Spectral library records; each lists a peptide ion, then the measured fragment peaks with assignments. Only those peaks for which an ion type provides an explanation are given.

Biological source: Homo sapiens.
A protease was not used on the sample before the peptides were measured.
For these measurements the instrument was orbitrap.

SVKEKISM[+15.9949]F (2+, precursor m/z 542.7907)
159.11;100 (a2)
898.47;43 (y7)
834.47;19 (y7-CH4SO)
187.11;18 (b2)
120.08;14 (immonium F)
1084.57;14 (p)
84.08;13 (immonium K-NH3)
86.10;10 (immonium L/I)
770.38;10 (y6)
166.09;9 (y1)
706.38;8 (y6-CH4SO)
235.08;6 (int. SM[+15.9949])
444.25;6 (b4)
499.32;5 (int. KEKI)
313.12;5 (y2)
240.13;5 (int. KE-H2O)
685.42;5 (b6)
400.15;3 (y3)
641.33;3 (y5)
249.12;3 (y2-CH4SO)
258.15;2 (int. KE)
386.24;2 (int. KEK)
752.37;2 (y6-H2O)
441.23;2 (y7-NH3++)
772.45;2 (b7)
201.12;1 (int. IS)
371.23;1 (int. EKI)
572.34;1 (b5)
426.24;1 (b4-H2O)
Estimated probability: 99%

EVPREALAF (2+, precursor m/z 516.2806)
166.09;100 (y1)
201.12;78 (a2)
803.44;73 (y7)
120.08;70 (immonium F)
86.10;60 (immonium L/I)
795.44;31 (b7)
237.12;29 (y2)
866.47;25 (b8)
638.37;23 (int. PREALA)
777.43;22 (b7-H2O)
838.48;17 (a8)
767.44;16 (a7)
664.35;14 (b6-H2O)
848.46;12 (b8-H2O)
567.33;11 (int. PREAL)
682.35;11 (b6)
229.12;10 (b2)
102.06;9 (a1)
84.05;6 (immonium E-H2O)
593.31;6 (b5-H2O)
211.11;5 (b2-H2O)
185.13;2 (int. AL)
157.13;2 (int. AL-CO)
706.39;2 (y6)
454.24;2 (int. PREA)
482.27;1 (b4)
314.17;1 (int. EAL)
197.13;1 (int. VP)
Estimated probability: 99%

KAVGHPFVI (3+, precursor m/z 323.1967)
86.10;100 (immonium L/I)
493.29;36 (b5)
132.10;32 (y1)
72.08;27 (immonium V)
84.08;25 (immonium K-NH3)
217.13;18 (int. PF-CO)
245.13;9 (int. PF)
476.26;9 (b5-NH3)
737.41;8 (b7)
365.19;6 (int. AVGH)
294.16;5 (int. VGH)
110.07;4 (immonium H)
120.08;4 (immonium F)
590.34;3 (b6)
465.29;3 (a5)
195.09;2 (int. GH)
295.68;2 (b6++)
475.28;2 (b5-H2O)
183.11;2 (b2-NH3)
356.22;1 (b4)
247.15;1 (b5++)
167.09;1 (int. GH-CO)
Estimated probability: 99%

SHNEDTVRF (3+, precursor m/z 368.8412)
225.10;100 (b2)
421.26;96 (y3)
322.19;82 (y2)
522.30;67 (y4)
339.14;37 (b3)
468.19;37 (b4)
120.08;32 (immonium F)
84.04;32 (immonium E-H2O)
110.07;20 (immonium H)
583.21;20 (b5)
88.04;19 (immonium D)
305.16;19 (y2-NH3)
183.11;14 (int. TV-H2O)
173.13;12 (int. TV-CO)
321.13;11 (b3-H2O)
197.10;10 (a2)
619.32;8 (y5-H2O)
112.09;8 (immonium R-NH3)
440.19;8 (a4)
201.12;7 (int. TV)
244.09;5 (int. NE)
87.06;5 (immonium N)
224.11;5 (int. HN-CO)
504.29;5 (y4-H2O)
451.16;5 (b4-NH3)
207.09;4 (b2-H2O)
637.33;4 (y5)
252.11;4 (int. HN)
256.18;4 (int. VR)
450.17;3 (b4-H2O)
226.08;3 (b4-NH3++)
357.22;3 (int. TVR)
666.25;3 (b6-H2O)
565.20;3 (b5-H2O)
496.18;2 (int. HNED)
199.07;2 (int. DT-H2O)
381.15;2 (int. HNE)
217.08;2 (int. DT)
Estimated probability: 99%